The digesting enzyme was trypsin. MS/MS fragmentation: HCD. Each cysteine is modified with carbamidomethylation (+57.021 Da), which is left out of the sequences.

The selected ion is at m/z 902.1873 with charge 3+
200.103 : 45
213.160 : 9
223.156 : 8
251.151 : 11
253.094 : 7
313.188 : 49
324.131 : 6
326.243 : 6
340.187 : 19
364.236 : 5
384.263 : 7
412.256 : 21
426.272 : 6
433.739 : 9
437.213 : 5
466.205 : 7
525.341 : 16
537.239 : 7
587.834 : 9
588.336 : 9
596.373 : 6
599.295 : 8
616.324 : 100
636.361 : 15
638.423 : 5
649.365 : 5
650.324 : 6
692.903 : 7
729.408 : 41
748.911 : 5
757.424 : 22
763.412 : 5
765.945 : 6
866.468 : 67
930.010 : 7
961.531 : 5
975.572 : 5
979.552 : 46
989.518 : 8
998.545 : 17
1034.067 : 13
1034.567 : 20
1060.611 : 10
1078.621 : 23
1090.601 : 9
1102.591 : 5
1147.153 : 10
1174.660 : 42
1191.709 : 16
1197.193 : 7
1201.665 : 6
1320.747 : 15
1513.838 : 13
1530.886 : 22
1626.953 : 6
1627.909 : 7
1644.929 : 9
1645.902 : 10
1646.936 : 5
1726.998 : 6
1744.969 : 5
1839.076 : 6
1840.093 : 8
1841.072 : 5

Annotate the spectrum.
616.324 is y5, 729.408 is y6 +L, 866.468 is y7 +H, 433.739 is y7(2+), 979.552 is y8 +L, 1078.621 is y9 +V, 1191.709 is y10 +I, 1320.747 is y11 +E, 1530.886 is y13 +PL, 765.945 is y13(2+), 1644.929 is y14 +N, 930.010 is y16(2+) +DV, 998.545 is y17(2+) +H, 1034.067 is y18(2+) +A, 1090.601 is y19(2+) +I, 1147.153 is y20(2+) +L, 200.103 is b2 +AQ, 313.188 is b3 +L, 412.256 is b4 +V, 525.341 is b5 +L, 638.423 is b6 +I, 1060.611 is b10, 1174.660 is b11 +N, 587.834 is b11(2+), 636.361 is b12(2+) +P, 692.903 is b13(2+) +L, 1513.838 is b14 +E, 757.424 is b14(2+), 1839.076 is b17 +IVL, 599.295 is y5-NH3, 1627.909 is y14-NH3, 748.911 is b14-NH3(2+), 384.263 is a4, 213.160 is int LV, 223.156 is int LH-CO, 251.151 is int LH, 253.094 is int HD, 324.131 is int AHD, 326.243 is int LVL, 340.187 is int PLE, 364.236 is int LHL, 437.213 is int IAHD, 466.205 is int HDVN, 588.336 is b11(2+) M+1, 1034.567 is y18(2+) M+1, 1840.093 is b17 M+1

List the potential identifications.
  AQLVLIAHDVNPLEIVLHLPALCR [near certain, 99%]

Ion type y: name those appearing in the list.
y5, y6, y7, y8, y9, y10, y11, y13, y14, y16, y17, y18, y19 and y20.

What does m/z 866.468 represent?
Assignment for m/z 866.468: y7, i.e. the last 7 residues (HLPALCR), charge 1+.

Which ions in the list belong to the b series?
b2, b3, b4, b5, b6, b10, b11, b12, b13, b14 and b17.